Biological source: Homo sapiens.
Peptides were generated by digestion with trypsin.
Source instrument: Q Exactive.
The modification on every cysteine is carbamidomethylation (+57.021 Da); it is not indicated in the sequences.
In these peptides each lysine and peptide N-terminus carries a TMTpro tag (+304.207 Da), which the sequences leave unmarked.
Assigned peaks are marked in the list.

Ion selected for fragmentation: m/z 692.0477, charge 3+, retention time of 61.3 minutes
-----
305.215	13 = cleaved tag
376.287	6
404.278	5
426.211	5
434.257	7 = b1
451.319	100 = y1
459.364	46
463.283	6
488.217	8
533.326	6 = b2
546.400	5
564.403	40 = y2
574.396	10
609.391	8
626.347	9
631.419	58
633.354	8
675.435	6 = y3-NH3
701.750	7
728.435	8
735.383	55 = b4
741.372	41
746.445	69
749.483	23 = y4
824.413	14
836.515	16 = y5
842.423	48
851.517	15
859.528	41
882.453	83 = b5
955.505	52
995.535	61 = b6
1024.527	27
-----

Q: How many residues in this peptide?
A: The peptide has 13 residues.

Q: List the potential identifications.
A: EVSDFIQDSGQIK
ID confidence: 0.99